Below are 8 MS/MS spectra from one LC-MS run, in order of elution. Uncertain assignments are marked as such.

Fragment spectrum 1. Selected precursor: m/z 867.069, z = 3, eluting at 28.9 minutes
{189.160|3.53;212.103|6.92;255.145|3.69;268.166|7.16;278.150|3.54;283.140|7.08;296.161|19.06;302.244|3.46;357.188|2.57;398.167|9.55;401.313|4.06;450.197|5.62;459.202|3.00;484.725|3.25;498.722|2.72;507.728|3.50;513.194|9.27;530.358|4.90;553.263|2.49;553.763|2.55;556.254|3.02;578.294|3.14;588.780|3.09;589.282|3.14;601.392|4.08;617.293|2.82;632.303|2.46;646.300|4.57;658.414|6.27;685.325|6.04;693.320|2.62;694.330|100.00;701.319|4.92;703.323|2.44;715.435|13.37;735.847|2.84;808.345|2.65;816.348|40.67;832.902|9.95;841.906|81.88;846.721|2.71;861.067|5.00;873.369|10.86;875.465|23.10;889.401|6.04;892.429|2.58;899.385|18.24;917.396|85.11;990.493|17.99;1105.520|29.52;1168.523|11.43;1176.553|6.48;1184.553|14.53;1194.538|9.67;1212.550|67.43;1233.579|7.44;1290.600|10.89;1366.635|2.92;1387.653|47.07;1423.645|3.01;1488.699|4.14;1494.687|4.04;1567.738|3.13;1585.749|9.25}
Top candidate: not identified

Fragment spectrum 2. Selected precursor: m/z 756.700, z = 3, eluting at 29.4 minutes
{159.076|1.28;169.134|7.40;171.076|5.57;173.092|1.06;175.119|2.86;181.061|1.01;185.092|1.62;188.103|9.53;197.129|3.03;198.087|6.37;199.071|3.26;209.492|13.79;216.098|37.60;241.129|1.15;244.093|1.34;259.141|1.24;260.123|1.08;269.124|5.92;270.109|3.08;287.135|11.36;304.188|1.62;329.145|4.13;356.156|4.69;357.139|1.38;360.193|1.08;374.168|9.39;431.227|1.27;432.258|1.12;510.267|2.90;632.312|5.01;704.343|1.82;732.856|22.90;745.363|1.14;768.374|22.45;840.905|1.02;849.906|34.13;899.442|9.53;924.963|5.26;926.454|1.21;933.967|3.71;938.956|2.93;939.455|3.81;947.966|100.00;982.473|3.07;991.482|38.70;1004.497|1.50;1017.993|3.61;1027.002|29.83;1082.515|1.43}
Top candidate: NTASPVYAGSTAES[+27.9949]LRGTSAGSR - 10% or NTASPVYAGSTAESLRGTSAGS[+27.9949]R - 10% or NTASPVYAGSTAESLRGTS[+27.9949]AGSR - 10% or NTASPVYAGSTAESLRGT[+27.9949]SAGSR - 5%
Peak assignments under the best match:
{159.076|1.28 internal AS;169.134|7.40 internal PV-CO;171.076|5.57 none;173.092|1.06 internal TA;175.119|2.86 y1;181.061|1.01 none;185.092|1.62 internal SP;188.103|9.53 a2;197.129|3.03 internal PV;198.087|6.37 b2-H2O;199.071|3.26 b2-NH3;209.492|13.79 none;216.098|37.60 b2;241.129|1.15 none;244.093|1.34 none;259.141|1.24 a3;260.123|1.08 internal TAS;269.124|5.92 b3-H2O;270.109|3.08 b3-NH3;287.135|11.36 b3;304.188|1.62 none;329.145|4.13 none;356.156|4.69 b4-H2O;357.139|1.38 b4-NH3;360.193|1.08 internal PVY;374.168|9.39 b4;431.227|1.27 internal PVYA;432.258|1.12 none;510.267|2.90 y10^2+;632.312|5.01 none;704.343|1.82 y14^2+;732.856|22.90 y15^2+;745.363|1.14 none;768.374|22.45 y16^2+;840.905|1.02 y17-H2O^2+;849.906|34.13 y17^2+;899.442|9.53 y18^2+;924.963|5.26 none;926.454|1.21 none;933.967|3.71 none;938.956|2.93 y19-H2O^2+;939.455|3.81 y19-NH3^2+;947.966|100.00 y19^2+;982.473|3.07 y20-H2O^2+;991.482|38.70 y20^2+;1004.497|1.50 none;1017.993|3.61 y21-H2O^2+;1027.002|29.83 y21^2+;1082.515|1.43 none}

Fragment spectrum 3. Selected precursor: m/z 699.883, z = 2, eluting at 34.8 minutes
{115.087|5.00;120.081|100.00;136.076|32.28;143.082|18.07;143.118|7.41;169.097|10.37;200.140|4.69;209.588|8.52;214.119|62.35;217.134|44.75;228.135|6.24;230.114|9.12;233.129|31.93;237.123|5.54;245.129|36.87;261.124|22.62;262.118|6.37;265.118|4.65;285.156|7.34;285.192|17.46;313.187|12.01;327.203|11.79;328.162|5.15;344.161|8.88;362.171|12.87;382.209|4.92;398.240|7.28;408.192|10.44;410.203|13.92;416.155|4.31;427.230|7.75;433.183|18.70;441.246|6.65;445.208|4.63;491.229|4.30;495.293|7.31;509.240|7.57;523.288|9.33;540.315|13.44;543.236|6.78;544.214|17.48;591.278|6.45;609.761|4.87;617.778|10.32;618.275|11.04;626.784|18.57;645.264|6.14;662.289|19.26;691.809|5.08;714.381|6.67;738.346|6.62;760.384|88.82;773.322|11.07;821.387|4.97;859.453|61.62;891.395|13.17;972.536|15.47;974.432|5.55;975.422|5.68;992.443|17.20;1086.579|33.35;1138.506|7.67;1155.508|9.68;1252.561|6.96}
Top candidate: AAAVNIVPTS[+27.9949]TGAAK - 15% or AAAVNIVPT[+27.9949]STGAAK - 10% or AAAVNIVPTST[+27.9949]GAAK - 10%
Peak assignments under the best match:
{115.087|5.00 a2;120.081|100.00 none;136.076|32.28 none;143.082|18.07 b2;143.118|7.41 none;169.097|10.37 none;200.140|4.69 y2-H2O;209.588|8.52 none;214.119|62.35 b3;217.134|44.75 none;228.135|6.24 none;230.114|9.12 internal TGA;233.129|31.93 none;237.123|5.54 none;245.129|36.87 none;261.124|22.62 none;262.118|6.37 none;265.118|4.65 none;285.156|7.34 internal AVN;285.192|17.46 a4;313.187|12.01 b4;327.203|11.79 internal VNI;328.162|5.15 none;344.161|8.88 none;362.171|12.87 none;382.209|4.92 none;398.240|7.28 internal AVNI;408.192|10.44 none;410.203|13.92 b5-NH3;416.155|4.31 none;427.230|7.75 b5;433.183|18.70 none;441.246|6.65 none;445.208|4.63 none;491.229|4.30 none;495.293|7.31 none;509.240|7.57 none;523.288|9.33 b6-NH3;540.315|13.44 b6;543.236|6.78 none;544.214|17.48 none;591.278|6.45 none;609.761|4.87 none;617.778|10.32 none;618.275|11.04 none;626.784|18.57 none;645.264|6.14 none;662.289|19.26 none;691.809|5.08 none;714.381|6.67 none;738.346|6.62 none;760.384|88.82 y8;773.322|11.07 none;821.387|4.97 none;859.453|61.62 y9;891.395|13.17 none;972.536|15.47 y10;974.432|5.55 none;975.422|5.68 none;992.443|17.20 none;1086.579|33.35 y11;1138.506|7.67 none;1155.508|9.68 none;1252.561|6.96 none}

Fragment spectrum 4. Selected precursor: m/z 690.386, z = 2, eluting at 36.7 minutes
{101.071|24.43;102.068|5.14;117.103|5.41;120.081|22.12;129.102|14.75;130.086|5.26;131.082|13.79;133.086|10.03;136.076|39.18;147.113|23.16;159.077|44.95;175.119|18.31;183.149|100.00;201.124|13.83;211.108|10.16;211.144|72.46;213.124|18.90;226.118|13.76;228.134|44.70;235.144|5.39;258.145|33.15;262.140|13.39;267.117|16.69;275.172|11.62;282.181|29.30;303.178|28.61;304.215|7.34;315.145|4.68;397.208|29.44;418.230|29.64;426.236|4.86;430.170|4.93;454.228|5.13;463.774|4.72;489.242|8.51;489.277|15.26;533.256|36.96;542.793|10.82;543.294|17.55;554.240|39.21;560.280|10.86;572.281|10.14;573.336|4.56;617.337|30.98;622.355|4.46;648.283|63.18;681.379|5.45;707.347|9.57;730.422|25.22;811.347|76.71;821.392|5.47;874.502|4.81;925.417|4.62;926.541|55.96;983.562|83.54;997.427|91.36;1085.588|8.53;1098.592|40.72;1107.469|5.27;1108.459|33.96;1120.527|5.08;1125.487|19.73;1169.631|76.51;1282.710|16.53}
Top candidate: PLADGPVIQAAATR - 99%
Molecular formula: C60H102N18O19
Calculated monoisotopic mass: 1378.7569 Da
Share of listed intensity explained: 41%
Protein: Tryptophan synthase alpha chain (trpA, P77960)
Position in protein: 57-70
Cleavage: one end was not made by the enzyme
Peak assignments:
{101.071|24.43 Q immonium;102.068|5.14 none;117.103|5.41 none;120.081|22.12 none;129.102|14.75 none;130.086|5.26 none;131.082|13.79 none;133.086|10.03 none;136.076|39.18 none;147.113|23.16 none;159.077|44.95 none;175.119|18.31 y1;183.149|100.00 a2;201.124|13.83 none;211.108|10.16 none;211.144|72.46 b2;213.124|18.90 none;226.118|13.76 none;228.134|44.70 none;235.144|5.39 none;258.145|33.15 none;262.140|13.39 none;267.117|16.69 none;275.172|11.62 none;282.181|29.30 b3;303.178|28.61 none;304.215|7.34 none;315.145|4.68 none;397.208|29.44 b4;418.230|29.64 none;426.236|4.86 a5;430.170|4.93 none;454.228|5.13 b5;463.774|4.72 y9^2+;489.242|8.51 none;489.277|15.26 y5;533.256|36.96 none;542.793|10.82 none;543.294|17.55 none;554.240|39.21 none;560.280|10.86 none;572.281|10.14 none;573.336|4.56 none;617.337|30.98 y6;622.355|4.46 none;648.283|63.18 none;681.379|5.45 prec-H2O^2+;707.347|9.57 none;730.422|25.22 y7;811.347|76.71 none;821.392|5.47 none;874.502|4.81 none;925.417|4.62 none;926.541|55.96 y9;983.562|83.54 y10;997.427|91.36 none;1085.588|8.53 none;1098.592|40.72 y11;1107.469|5.27 none;1108.459|33.96 none;1120.527|5.08 none;1125.487|19.73 none;1169.631|76.51 y12;1282.710|16.53 y13}

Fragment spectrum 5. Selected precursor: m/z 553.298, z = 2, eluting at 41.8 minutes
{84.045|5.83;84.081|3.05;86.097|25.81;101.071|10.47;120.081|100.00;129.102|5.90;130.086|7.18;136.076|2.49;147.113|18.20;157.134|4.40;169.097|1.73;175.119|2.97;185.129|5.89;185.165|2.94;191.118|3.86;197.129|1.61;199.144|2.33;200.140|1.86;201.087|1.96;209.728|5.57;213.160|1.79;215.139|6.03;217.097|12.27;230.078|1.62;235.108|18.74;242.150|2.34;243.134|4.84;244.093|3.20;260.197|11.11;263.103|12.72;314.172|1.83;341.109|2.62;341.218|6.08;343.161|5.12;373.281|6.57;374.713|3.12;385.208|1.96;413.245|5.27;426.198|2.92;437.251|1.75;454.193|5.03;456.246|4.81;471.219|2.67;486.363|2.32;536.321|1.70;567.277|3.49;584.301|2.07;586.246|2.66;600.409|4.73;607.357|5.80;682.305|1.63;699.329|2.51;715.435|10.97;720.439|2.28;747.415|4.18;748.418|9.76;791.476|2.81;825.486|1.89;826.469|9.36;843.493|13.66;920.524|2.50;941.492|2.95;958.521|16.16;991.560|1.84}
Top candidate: FDQN[+0.9840]NLLIK - 95%
Molecular formula: C50H80N12O16
Calculated monoisotopic mass: 1104.5815 Da
Share of listed intensity explained: 70%
Protein: Arginine biosynthesis bifunctional protein ArgJ (argJ, P74122)
Position in protein: 334-342
Peak assignments:
{84.045|5.83 Q-NH3 immonium;84.081|3.05 K-NH3 immonium;86.097|25.81 L/I immonium;101.071|10.47 Q immonium;120.081|100.00 F immonium;129.102|5.90 y1-H2O;130.086|7.18 y1-NH3;136.076|2.49 none;147.113|18.20 y1;157.134|4.40 none;169.097|1.73 none;175.119|2.97 none;185.129|5.89 none;185.165|2.94 none;191.118|3.86 none;197.129|1.61 none;199.144|2.33 none;200.140|1.86 none;201.087|1.96 none;209.728|5.57 none;213.160|1.79 none;215.139|6.03 none;217.097|12.27 none;230.078|1.62 internal N[+0.9840]N;235.108|18.74 a2;242.150|2.34 none;243.134|4.84 none;244.093|3.20 internal DQ;260.197|11.11 y2;263.103|12.72 b2;314.172|1.83 none;341.109|2.62 none;341.218|6.08 internal NLL;343.161|5.12 internal N[+0.9840]NL;373.281|6.57 y3;374.713|3.12 none;385.208|1.96 none;413.245|5.27 none;426.198|2.92 none;437.251|1.75 none;454.193|5.03 none;456.246|4.81 internal N[+0.9840]NLL;471.219|2.67 internal QN[+0.9840]NL;486.363|2.32 y4;536.321|1.70 none;567.277|3.49 none;584.301|2.07 none;586.246|2.66 none;600.409|4.73 y5;607.357|5.80 none;682.305|1.63 none;699.329|2.51 none;715.435|10.97 y6;720.439|2.28 none;747.415|4.18 none;748.418|9.76 none;791.476|2.81 none;825.486|1.89 none;826.469|9.36 y7-NH3;843.493|13.66 y7;920.524|2.50 none;941.492|2.95 y8-NH3;958.521|16.16 y8;991.560|1.84 none}

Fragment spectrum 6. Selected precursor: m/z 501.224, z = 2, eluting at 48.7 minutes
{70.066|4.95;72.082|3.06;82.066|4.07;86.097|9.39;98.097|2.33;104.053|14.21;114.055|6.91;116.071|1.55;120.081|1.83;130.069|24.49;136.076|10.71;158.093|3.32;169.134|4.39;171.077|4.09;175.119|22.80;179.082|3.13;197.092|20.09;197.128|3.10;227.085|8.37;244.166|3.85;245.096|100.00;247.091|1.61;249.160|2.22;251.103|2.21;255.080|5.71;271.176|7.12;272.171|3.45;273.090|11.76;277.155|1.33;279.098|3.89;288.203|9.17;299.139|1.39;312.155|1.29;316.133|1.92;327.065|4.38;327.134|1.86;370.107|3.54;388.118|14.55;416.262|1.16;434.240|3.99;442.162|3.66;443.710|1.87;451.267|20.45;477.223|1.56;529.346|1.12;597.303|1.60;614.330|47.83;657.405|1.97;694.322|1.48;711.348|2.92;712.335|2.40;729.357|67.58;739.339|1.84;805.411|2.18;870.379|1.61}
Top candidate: [+26.0157]-DMDYYLR - 65%
Peak assignments:
{70.066|4.95 none;72.082|3.06 none;82.066|4.07 none;86.097|9.39 L/I immonium;98.097|2.33 none;104.053|14.21 M immonium;114.055|6.91 a1;116.071|1.55 none;120.081|1.83 none;130.069|24.49 none;136.076|10.71 Y immonium;158.093|3.32 y1-NH3;169.134|4.39 none;171.077|4.09 none;175.119|22.80 y1;179.082|3.13 none;197.092|20.09 none;197.128|3.10 none;227.085|8.37 none;244.166|3.85 none;245.096|100.00 a2;247.091|1.61 none;249.160|2.22 internal YL-CO;251.103|2.21 internal DY-CO;255.080|5.71 b2-H2O;271.176|7.12 y2-NH3;272.171|3.45 none;273.090|11.76 b2;277.155|1.33 internal YL;279.098|3.89 internal DY;288.203|9.17 y2;299.139|1.39 internal YY-CO;312.155|1.29 none;316.133|1.92 none;327.065|4.38 none;327.134|1.86 internal YY;370.107|3.54 b3-H2O;388.118|14.55 b3;416.262|1.16 none;434.240|3.99 y3-NH3;442.162|3.66 internal DYY;443.710|1.87 none;451.267|20.45 y3;477.223|1.56 none;529.346|1.12 none;597.303|1.60 y4-NH3;614.330|47.83 y4;657.405|1.97 none;694.322|1.48 none;711.348|2.92 y5-H2O;712.335|2.40 y5-NH3;729.357|67.58 y5;739.339|1.84 none;805.411|2.18 none;870.379|1.61 none}

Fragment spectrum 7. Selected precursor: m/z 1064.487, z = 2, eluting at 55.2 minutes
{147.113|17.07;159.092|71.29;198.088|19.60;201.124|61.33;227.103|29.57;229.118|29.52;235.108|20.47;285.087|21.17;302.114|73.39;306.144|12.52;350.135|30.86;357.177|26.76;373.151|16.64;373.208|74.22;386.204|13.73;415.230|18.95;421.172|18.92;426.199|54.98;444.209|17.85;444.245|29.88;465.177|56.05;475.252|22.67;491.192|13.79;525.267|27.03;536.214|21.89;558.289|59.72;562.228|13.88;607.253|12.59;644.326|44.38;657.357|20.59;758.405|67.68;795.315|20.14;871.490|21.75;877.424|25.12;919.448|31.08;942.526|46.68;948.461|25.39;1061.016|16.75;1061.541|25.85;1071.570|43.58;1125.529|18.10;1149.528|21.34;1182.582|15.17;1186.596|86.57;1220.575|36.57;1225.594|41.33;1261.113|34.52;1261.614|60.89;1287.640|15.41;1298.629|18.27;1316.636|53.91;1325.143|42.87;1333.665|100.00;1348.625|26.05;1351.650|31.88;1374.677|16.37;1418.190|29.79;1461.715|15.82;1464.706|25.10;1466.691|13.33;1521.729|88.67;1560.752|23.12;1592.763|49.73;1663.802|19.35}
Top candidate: WDYAAGMFN[+0.9840]EAITVNAPEK - 99%
Molecular formula: C96H138N22O31S
Calculated monoisotopic mass: 2126.9619 Da
Share of listed intensity explained: 58%
Protein: NAD(P)H-quinone oxidoreductase subunit H (ndhH, P27724)
Position in protein: 70-88
Peak assignments:
{147.113|17.07 y1;159.092|71.29 W immonium;198.088|19.60 none;201.124|61.33 internal TV;227.103|29.57 internal PE;229.118|29.52 none;235.108|20.47 internal YA;285.087|21.17 none;302.114|73.39 b2;306.144|12.52 internal YAA;350.135|30.86 internal DYA;357.177|26.76 none;373.151|16.64 none;373.208|74.22 y3;386.204|13.73 internal TVNA;415.230|18.95 none;421.172|18.92 internal DYAA;426.199|54.98 none;444.209|17.85 none;444.245|29.88 y4;465.177|56.05 b3;475.252|22.67 none;491.192|13.79 none;525.267|27.03 none;536.214|21.89 b4;558.289|59.72 y5;562.228|13.88 none;607.253|12.59 b5;644.326|44.38 none;657.357|20.59 y6;758.405|67.68 y7;795.315|20.14 b7;871.490|21.75 y8;877.424|25.12 none;919.448|31.08 none;942.526|46.68 y9;948.461|25.39 none;1061.016|16.75 none;1061.541|25.85 none;1071.570|43.58 y10;1125.529|18.10 none;1149.528|21.34 none;1182.582|15.17 none;1186.596|86.57 y11;1220.575|36.57 none;1225.594|41.33 none;1261.113|34.52 none;1261.614|60.89 none;1287.640|15.41 none;1298.629|18.27 none;1316.636|53.91 y12-NH3;1325.143|42.87 none;1333.665|100.00 y12;1348.625|26.05 none;1351.650|31.88 none;1374.677|16.37 none;1418.190|29.79 none;1461.715|15.82 none;1464.706|25.10 y13;1466.691|13.33 none;1521.729|88.67 y14;1560.752|23.12 none;1592.763|49.73 y15;1663.802|19.35 y16}

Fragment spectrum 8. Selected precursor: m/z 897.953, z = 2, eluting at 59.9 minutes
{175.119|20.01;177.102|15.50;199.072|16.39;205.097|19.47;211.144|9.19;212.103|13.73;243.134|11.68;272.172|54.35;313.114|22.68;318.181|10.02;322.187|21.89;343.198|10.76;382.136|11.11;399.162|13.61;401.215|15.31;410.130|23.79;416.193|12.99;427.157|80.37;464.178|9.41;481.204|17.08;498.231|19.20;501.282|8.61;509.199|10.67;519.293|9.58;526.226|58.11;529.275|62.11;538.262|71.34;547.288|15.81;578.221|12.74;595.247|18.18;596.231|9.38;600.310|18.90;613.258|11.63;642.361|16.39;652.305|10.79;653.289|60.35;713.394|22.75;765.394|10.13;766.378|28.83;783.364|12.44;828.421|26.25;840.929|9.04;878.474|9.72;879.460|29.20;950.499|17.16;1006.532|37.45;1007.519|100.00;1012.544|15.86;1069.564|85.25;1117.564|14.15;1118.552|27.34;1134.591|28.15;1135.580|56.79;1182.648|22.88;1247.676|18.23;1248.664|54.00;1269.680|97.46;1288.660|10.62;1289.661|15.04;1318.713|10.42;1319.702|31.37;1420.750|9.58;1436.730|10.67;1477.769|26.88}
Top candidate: TN[-17.0265]NNVSLGLADLAGAEPR - 55% or TNN[-17.0265]NVSLGLADLAGAEPR - 10%
Peak assignments under the best match:
{175.119|20.01 y1;177.102|15.50 none;199.072|16.39 b2;205.097|19.47 none;211.144|9.19 none;212.103|13.73 none;243.134|11.68 none;272.172|54.35 y2;313.114|22.68 b3;318.181|10.02 none;322.187|21.89 none;343.198|10.76 none;382.136|11.11 none;399.162|13.61 a4;401.215|15.31 y3;410.130|23.79 b4-NH3;416.193|12.99 none;427.157|80.37 b4;464.178|9.41 none;481.204|17.08 none;498.231|19.20 a5;501.282|8.61 none;509.199|10.67 b5-NH3;519.293|9.58 none;526.226|58.11 b5;529.275|62.11 y5;538.262|71.34 none;547.288|15.81 none;578.221|12.74 none;595.247|18.18 b6-H2O;596.231|9.38 b6-NH3;600.310|18.90 y6;613.258|11.63 b6;642.361|16.39 none;652.305|10.79 none;653.289|60.35 none;713.394|22.75 y7;765.394|10.13 none;766.378|28.83 none;783.364|12.44 b8;828.421|26.25 y8;840.929|9.04 none;878.474|9.72 none;879.460|29.20 none;950.499|17.16 none;1006.532|37.45 none;1007.519|100.00 none;1012.544|15.86 y10;1069.564|85.25 y11;1117.564|14.15 none;1118.552|27.34 none;1134.591|28.15 none;1135.580|56.79 none;1182.648|22.88 y12;1247.676|18.23 none;1248.664|54.00 none;1269.680|97.46 y13;1288.660|10.62 none;1289.661|15.04 none;1318.713|10.42 none;1319.702|31.37 none;1420.750|9.58 none;1436.730|10.67 none;1477.769|26.88 none}

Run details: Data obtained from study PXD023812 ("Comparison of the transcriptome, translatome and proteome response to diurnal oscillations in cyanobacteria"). The sample comes from Synechocystis sp. PCC 6803 substr. GT-I. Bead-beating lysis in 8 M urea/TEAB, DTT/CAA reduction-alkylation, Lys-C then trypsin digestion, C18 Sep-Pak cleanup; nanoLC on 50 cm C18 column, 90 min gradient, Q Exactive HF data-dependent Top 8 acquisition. Sample details: strain: PCC 6803 substrain GT-I; material: cells; medium: BG-11; setting: turbidostat photobioreactor, artificial day-night light regime, 7% CO2. Peptides were generated by digestion with trypsin. MS instrument: Q Exactive HF | fragmentation: HCD.